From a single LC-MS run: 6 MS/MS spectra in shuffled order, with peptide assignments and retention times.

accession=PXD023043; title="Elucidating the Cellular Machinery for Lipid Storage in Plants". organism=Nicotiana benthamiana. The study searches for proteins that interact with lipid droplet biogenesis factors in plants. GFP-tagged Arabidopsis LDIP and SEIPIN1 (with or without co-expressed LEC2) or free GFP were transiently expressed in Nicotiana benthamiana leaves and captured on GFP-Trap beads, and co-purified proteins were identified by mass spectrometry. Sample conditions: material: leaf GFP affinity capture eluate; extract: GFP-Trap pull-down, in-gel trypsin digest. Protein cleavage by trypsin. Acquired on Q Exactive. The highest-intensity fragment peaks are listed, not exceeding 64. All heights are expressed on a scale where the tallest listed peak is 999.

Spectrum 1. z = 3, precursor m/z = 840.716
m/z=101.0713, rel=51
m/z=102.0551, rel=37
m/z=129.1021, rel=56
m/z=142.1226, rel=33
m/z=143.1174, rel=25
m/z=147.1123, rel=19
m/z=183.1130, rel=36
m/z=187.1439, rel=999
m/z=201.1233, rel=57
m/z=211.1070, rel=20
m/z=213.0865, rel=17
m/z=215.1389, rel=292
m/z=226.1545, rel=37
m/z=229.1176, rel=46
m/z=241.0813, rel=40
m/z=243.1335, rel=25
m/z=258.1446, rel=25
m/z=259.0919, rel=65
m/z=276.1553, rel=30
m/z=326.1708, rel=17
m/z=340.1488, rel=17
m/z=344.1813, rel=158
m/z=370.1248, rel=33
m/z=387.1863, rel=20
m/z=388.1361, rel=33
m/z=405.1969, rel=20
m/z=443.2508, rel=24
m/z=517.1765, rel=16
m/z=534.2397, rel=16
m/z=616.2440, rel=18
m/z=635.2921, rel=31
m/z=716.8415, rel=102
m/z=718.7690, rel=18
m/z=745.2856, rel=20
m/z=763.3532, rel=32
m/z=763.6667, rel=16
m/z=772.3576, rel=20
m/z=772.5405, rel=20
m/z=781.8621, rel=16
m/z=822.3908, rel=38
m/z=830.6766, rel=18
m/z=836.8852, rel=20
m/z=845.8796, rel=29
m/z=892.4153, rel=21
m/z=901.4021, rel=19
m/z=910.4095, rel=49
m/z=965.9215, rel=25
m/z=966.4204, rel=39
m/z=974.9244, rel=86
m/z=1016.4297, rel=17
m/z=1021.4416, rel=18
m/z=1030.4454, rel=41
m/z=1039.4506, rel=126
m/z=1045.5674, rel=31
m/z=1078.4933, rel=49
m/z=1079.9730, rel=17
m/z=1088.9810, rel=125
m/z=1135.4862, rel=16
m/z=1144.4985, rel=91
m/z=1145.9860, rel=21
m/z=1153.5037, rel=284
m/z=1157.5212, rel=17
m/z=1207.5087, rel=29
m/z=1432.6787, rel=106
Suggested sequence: TIEVEEEEEPKEGEEKTEEEK (very high, 99%)
Marked peaks: 187.1439 is a2 | 215.1389 is b2 | 1153.5037 is y19^2 | 344.1813 is b3 | 1039.4506 is y17^2 | 1088.9810 is y18^2 | 1432.6787 is y12 | 716.8415 is y12^2 | 1144.4985 is y19-H2O^2 | 974.9244 is y16^2 | 259.0919 is EE internal | 201.1233 is EV-CO internal | 129.1021 is y1-H2O | 910.4095 is y15^2 | 1078.4933 is y9 | 229.1176 is EV internal | 1030.4454 is y17-H2O^2 | 241.0813 is EE-H2O internal | 966.4204 is y16-NH3^2 | 102.0551 is immonium E | 226.1545 is PK internal | 388.1361 is EEE internal | 370.1248 is EEE-H2O internal | 635.2921 is y5 | 276.1553 is y2 | 845.8796 is y14^2 | 258.1446 is y2-H2O | 965.9215 is y16-H2O^2 | 243.1335 is IE internal | 443.2508 is b4 | 892.4153 is y7 | 772.3576 is y13-H2O^2 | 836.8852 is y14-H2O^2 | 211.1070 is EV-H2O internal | 405.1969 is y3 | 387.1863 is y3-H2O | 901.4021 is y15-H2O^2 | 147.1123 is y1 | 1079.9730 is y18-H2O^2 | 326.1708 is b3-H2O | 517.1765 is EEEE internal | 534.2397 is y4
RT: 21.0 min

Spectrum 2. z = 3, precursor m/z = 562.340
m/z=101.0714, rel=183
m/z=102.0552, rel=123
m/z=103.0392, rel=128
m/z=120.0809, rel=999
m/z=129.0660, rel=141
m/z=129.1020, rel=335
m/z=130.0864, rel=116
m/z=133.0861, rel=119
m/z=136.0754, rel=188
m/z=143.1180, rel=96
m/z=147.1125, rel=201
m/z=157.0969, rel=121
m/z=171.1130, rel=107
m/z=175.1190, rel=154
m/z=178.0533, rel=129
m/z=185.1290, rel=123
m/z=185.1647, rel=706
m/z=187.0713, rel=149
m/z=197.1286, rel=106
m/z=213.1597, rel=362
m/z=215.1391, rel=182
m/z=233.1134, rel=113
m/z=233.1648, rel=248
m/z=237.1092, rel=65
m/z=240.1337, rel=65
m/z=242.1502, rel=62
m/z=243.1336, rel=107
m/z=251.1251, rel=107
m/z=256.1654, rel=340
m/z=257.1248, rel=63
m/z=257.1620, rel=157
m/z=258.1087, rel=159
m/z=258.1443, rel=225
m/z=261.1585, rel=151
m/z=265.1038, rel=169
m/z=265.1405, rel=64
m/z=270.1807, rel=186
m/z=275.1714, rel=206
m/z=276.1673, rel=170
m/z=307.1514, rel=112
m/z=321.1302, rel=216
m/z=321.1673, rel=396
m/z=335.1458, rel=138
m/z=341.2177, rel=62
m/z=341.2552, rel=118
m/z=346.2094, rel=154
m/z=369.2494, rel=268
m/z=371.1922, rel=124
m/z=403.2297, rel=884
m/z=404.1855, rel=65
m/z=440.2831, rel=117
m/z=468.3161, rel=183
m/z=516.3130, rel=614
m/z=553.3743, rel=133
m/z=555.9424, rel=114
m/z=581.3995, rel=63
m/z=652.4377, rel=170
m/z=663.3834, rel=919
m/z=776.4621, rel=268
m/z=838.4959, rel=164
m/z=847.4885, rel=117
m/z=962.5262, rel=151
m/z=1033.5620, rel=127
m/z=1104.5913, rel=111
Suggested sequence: LVGVVLAADALFIGAQK (very high, 99%)
Marked peaks: 120.0809 is immonium F | 663.3834 is y6 | 403.2297 is y4 | 185.1647 is a2 | 516.3130 is y5 | 213.1597 is b2 | 256.1654 is VGV internal | 129.1020 is y1-H2O | 776.4621 is y7 | 369.2494 is b4 | 233.1648 is LF-CO internal | 258.1443 is y2-NH3 | 275.1714 is y2 | 147.1125 is y1 | 270.1807 is b3 | 101.0714 is immonium Q | 468.3161 is b5 | 652.4377 is b7 | 838.4959 is b9 | 258.1087 is AAD internal | 257.1620 is y2-H2O | 346.2094 is y3 | 962.5262 is y9 | 261.1585 is LF internal | 187.0713 is AD internal | 129.0660 is GA internal | 1033.5620 is y10 | 371.1922 is LAAD internal | 185.1290 is LA internal | 157.0969 is VG internal | 341.2552 is a4 | 130.0864 is y1-NH3 | 1104.5913 is y11 | 171.1130 is IG internal | 143.1180 is IG-CO internal | 581.3995 is b6 | 257.1248 is GAQ internal | 242.1502 is IGA internal
RT: 58.7 min

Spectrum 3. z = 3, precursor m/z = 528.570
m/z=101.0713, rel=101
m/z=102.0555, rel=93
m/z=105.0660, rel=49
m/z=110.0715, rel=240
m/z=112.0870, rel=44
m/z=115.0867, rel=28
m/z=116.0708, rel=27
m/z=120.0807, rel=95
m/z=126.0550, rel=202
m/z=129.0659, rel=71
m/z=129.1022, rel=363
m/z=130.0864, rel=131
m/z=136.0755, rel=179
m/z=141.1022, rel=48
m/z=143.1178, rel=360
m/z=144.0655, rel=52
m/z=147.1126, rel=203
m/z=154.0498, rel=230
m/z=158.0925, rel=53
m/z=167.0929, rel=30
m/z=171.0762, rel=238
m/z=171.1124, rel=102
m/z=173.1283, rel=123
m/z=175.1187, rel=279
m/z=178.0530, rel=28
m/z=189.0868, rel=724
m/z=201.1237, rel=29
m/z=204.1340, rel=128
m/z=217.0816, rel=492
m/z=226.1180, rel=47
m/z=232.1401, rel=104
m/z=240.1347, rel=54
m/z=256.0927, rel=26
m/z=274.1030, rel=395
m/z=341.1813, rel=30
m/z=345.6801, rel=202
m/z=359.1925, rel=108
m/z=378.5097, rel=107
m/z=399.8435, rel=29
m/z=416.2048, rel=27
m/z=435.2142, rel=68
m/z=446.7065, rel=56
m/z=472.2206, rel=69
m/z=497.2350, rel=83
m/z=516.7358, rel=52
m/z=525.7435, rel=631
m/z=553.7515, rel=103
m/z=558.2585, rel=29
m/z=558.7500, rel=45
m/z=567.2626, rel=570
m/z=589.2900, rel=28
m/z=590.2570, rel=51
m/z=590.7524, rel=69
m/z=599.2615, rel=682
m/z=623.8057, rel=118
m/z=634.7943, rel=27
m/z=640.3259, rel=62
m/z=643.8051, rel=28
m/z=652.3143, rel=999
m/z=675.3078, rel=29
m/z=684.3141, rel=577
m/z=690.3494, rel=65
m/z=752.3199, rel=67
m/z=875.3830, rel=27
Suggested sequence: SEGIM(ox)GTSDEETRR (very high, 99%)
Marked peaks: 652.3143 is y12-CH4SO^2 | 189.0868 is a2 | 599.2615 is y10^2 | 525.7435 is y9^2 | 684.3141 is y12^2 | 567.2626 is y10-CH4SO^2 | 217.0816 is b2 | 274.1030 is b3 | 143.1178 is GI-CO internal | 175.1187 is y1 | 345.6801 is y5^2 | 171.1124 is GI internal | 102.0555 is immonium E | 497.2350 is y8^2 | 590.7524 is y10-NH3^2 | 690.3494 is y5 | 446.7065 is y7^2 | 158.0925 is y1-NH3 | 516.7358 is y9-H2O^2 | 590.2570 is y10-H2O^2 | 112.0870 is immonium R-NH3 | 675.3078 is y12-H2O^2 | 875.3830 is y7-NH3 | 256.0927 is b3-H2O
RT: 14.5 min

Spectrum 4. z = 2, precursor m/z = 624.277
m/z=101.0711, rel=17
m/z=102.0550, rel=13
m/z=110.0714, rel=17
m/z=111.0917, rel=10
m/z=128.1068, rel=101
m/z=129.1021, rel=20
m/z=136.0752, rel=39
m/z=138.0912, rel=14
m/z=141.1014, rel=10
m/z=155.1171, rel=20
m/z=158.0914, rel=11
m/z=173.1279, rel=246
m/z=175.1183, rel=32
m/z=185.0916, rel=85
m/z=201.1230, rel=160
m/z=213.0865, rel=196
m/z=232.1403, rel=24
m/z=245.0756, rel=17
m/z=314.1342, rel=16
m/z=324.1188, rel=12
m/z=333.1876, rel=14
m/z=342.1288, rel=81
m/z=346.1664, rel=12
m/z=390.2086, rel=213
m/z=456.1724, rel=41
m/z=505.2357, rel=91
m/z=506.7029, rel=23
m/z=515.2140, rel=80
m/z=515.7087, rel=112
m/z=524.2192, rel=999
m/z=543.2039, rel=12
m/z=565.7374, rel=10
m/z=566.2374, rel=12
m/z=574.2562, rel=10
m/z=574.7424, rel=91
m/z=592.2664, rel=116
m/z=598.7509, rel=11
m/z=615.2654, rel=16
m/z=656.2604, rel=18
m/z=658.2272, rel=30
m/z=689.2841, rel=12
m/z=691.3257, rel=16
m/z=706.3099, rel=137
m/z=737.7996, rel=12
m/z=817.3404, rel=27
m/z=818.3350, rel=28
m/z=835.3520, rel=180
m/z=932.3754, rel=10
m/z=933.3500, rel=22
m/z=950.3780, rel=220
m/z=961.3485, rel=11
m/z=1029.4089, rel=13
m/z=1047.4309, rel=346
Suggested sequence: VTPDENSDGTGR (very high, 99%)
Marked peaks: 524.2192 is y10^2 | 1047.4309 is y10 | 173.1279 is a2 | 950.3780 is y9 | 390.2086 is y4 | 213.0865 is PD internal | 835.3520 is y8 | 201.1230 is b2 | 706.3099 is y7 | 592.2664 is y6 | 515.7087 is y10-NH3^2 | 505.2357 is y5 | 574.7424 is y11^2 | 185.0916 is PD-CO internal | 342.1288 is PDE internal | 515.2140 is y10-H2O^2 | 456.1724 is PDEN internal | 175.1183 is y1 | 658.2272 is PDENSD internal | 817.3404 is y8-H2O | 232.1403 is y2 | 933.3500 is y9-NH3 | 245.0756 is DE internal | 615.2654 is parent-H2O^2 | 314.1342 is TPD internal | 333.1876 is y3 | 102.0550 is immonium E | 566.2374 is y11-H2O^2 iso1 | 543.2039 is PDENS internal | 324.1188 is PDE-H2O internal | 689.2841 is y7-NH3 | 158.0914 is y1-NH3 | 932.3754 is y9-H2O | 565.7374 is y11-H2O^2 | 574.2562 is y6-H2O
RT: 11.6 min

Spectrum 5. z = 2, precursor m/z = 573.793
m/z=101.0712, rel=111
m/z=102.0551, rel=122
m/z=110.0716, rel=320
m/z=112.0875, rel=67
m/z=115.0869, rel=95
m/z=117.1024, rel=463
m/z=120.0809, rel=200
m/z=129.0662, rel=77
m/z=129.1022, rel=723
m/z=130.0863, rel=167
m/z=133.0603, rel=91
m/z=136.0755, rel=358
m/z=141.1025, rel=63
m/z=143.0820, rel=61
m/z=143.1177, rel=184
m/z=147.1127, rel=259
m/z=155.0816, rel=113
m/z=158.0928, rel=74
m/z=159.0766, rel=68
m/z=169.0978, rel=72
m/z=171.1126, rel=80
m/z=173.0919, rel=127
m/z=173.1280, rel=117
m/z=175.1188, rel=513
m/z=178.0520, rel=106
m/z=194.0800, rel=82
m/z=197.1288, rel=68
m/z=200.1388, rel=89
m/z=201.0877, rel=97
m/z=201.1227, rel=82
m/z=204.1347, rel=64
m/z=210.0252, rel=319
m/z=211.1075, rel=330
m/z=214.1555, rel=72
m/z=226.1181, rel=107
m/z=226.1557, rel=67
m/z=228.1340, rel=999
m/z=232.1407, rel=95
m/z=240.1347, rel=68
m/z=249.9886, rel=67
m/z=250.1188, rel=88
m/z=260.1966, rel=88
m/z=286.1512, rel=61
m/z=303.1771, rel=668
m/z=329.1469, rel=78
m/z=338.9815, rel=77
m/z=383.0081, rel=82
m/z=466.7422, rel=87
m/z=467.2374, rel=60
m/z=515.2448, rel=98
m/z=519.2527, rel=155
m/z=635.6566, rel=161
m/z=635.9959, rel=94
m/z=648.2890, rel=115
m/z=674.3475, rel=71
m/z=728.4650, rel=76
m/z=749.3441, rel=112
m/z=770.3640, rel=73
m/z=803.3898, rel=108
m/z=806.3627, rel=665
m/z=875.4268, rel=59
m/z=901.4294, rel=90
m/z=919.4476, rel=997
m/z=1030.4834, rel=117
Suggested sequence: VQLGTETDQR (very high, 99%)
Marked peaks: 228.1340 is b2 | 919.4476 is y8 | 303.1771 is y2 | 806.3627 is y7 | 175.1188 is y1 | 211.1075 is b2-NH3 | 143.1177 is LG-CO internal | 519.2527 is y4 | 102.0551 is immonium E | 1030.4834 is y9-NH3 | 648.2890 is y5 | 749.3441 is y6 | 101.0712 is immonium Q | 901.4294 is y8-H2O | 200.1388 is a2 | 171.1126 is LG internal | 158.0928 is y1-NH3 | 159.0766 is GT internal | 112.0875 is immonium R-NH3 | 286.1512 is y2-NH3
RT: 18.9 min

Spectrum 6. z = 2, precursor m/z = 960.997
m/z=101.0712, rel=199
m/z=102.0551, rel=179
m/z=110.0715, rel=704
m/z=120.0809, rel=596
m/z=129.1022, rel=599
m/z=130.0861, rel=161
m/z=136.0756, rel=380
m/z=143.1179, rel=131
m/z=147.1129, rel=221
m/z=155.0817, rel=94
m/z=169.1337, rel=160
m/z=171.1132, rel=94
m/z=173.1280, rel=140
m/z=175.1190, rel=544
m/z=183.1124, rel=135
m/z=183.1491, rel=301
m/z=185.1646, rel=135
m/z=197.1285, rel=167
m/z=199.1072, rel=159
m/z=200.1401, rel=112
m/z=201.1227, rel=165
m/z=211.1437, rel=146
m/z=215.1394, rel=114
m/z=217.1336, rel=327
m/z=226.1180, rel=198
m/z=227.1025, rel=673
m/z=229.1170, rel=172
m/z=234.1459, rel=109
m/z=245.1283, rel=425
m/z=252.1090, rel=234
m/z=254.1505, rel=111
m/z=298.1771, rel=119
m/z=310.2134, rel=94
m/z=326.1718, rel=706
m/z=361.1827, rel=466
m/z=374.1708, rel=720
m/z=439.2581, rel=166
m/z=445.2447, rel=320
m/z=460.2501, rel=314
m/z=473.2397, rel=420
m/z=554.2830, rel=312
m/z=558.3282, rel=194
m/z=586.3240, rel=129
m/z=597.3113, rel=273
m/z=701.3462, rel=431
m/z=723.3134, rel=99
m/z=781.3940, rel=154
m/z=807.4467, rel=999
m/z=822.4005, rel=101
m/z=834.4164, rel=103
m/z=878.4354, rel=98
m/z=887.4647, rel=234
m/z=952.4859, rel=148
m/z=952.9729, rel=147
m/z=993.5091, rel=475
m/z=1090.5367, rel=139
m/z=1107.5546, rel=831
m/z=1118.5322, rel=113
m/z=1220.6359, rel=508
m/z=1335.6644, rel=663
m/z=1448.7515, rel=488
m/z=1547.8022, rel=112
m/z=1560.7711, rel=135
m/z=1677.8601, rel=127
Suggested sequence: FPEVLDINGEPLHVGER (very high, 99%)
Marked peaks: 807.4467 is y7 | 1107.5546 is y10 | 374.1708 is b3 | 326.1718 is PEV internal | 110.0715 is immonium H | 227.1025 is PE internal | 1335.6644 is y12 | 120.0809 is immonium F | 175.1190 is y1 | 1220.6359 is y11 | 1448.7515 is y13 | 993.5091 is y9 | 361.1827 is y3 | 701.3462 is b6 | 245.1283 is b2 | 473.2397 is b4 | 217.1336 is a2 | 445.2447 is a4 | 460.2501 is y4 | 554.2830 is y10^2 | 183.1491 is PL-CO internal | 597.3113 is y5 | 887.4647 is y16^2 | 558.3282 is a5 | 102.0551 is immonium E | 229.1170 is EV internal | 439.2581 is PEVL internal | 201.1227 is EV-CO internal | 199.1072 is PE-CO internal | 952.4859 is parent-NH3^2 | 211.1437 is PL internal | 1090.5367 is y10-NH3 | 586.3240 is b5
RT: 44.6 min